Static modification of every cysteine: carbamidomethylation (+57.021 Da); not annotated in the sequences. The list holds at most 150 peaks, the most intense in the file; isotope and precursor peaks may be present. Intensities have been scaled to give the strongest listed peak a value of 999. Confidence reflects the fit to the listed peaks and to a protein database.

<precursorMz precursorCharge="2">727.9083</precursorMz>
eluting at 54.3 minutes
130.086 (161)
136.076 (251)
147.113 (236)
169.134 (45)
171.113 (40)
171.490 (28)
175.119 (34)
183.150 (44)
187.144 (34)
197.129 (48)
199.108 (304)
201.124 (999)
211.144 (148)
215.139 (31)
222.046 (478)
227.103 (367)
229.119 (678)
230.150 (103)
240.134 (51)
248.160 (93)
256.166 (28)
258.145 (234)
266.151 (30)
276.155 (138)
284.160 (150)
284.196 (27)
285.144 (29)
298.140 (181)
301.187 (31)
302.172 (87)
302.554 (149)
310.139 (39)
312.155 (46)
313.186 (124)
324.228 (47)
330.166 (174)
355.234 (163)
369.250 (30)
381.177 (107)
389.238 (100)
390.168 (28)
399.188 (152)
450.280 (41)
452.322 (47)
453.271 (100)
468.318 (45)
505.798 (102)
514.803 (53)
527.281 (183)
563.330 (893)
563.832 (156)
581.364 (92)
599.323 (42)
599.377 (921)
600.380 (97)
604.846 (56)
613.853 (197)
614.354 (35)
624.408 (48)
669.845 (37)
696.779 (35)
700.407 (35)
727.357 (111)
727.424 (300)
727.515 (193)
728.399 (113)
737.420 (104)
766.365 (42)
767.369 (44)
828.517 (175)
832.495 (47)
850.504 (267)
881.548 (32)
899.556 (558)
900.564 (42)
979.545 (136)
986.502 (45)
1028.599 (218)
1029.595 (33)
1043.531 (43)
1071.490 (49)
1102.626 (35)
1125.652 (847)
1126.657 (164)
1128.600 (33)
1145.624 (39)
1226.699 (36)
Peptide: DLTPEATKPLIEK - confident
Monoisotopic mass: 1453.8028 Da
Mass error: -0.5 ppm
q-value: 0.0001
Protein match: Molybdopterin biosynthesis protein CNX1 (KK1_010312, A0A151TVG4)
Residues: 490-502
Protein's organism: Cajanus cajan
What each peak is: 130.086 [y1-NH3], 147.113 [y1], 171.113 [internal-TP-CO], 183.150 [internal-PL-CO], 187.144 [internal-LT-CO], 197.129 [internal-LT-H2O], 199.108 [internal-TP], 201.124 [a2], 211.144 [internal-PL], 215.139 [internal-LT], 227.103 [internal-PE], 229.119 [b2], 230.150 [internal-TK], 258.145 [y2-H2O], 276.155 [y2], 298.140 [internal-PEA], 301.187 [internal-ATK], 302.172 [a3], 312.155 [b3-H2O], 324.228 [internal-PLI], 330.166 [b3], 355.234 [y6-H2O²⁺], 389.238 [y3], 399.188 [internal-TPEA], 450.280 [y8²⁺], 452.322 [internal-KPLI], 453.271 [internal-PLIE], 505.798 [y9-H2O²⁺], 514.803 [y9²⁺], 527.281 [internal-PEATK], 563.330 [y10²⁺], 563.832 [y10²⁺ isotope], 581.364 [y5-H2O], 599.377 [y5], 600.380 [y5 isotope], 604.846 [y11-H2O²⁺], 613.853 [y11²⁺], 614.354 [y11²⁺ isotope], 828.517 [y7], 881.548 [y8-H2O], 899.556 [y8], 900.564 [y8 isotope], 1028.599 [y9], 1029.595 [y9 isotope], 1125.652 [y10], 1126.657 [y10 isotope], 1226.699 [y11]

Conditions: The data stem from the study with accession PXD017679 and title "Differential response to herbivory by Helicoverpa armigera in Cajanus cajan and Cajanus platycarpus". Organism: Cajanus cajan. Sample conditions: material: leaf. enzyme=trypsin. Instrument of acquisition: Q Exactive HF.